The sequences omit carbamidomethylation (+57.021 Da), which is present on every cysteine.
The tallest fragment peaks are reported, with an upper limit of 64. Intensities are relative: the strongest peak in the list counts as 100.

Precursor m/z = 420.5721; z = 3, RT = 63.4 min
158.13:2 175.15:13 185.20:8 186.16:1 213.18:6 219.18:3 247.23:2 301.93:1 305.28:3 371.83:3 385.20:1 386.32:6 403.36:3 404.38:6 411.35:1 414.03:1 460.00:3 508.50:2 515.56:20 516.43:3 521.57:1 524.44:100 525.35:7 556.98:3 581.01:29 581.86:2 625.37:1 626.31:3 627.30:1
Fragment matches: y7++ (403.36); y8++ +L (460.00); y9++ +E (524.44); y10++ +I (581.01); b2+ +VI (213.18); b6+ (625.37); y9-H2O++ (515.56); a2+ (185.20)
Suggested sequence: VIELLGKDNMK
ID confidence: 99%
Elemental formula: C55H98N14O17S
Precursor neutral mass: 1258.694 Da

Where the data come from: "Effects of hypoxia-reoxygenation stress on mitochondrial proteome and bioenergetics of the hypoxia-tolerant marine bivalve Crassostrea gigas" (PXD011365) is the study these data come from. Species sampled: Magallana gigas. Recorded for this sample: material: gill mitochondria; extract: phosphoprotein-enriched mitochondrial proteins. The protease here was trypsin. MS2 fragmentation method: CID. Fragment masses are of low resolution, good to about 0.5 m/z.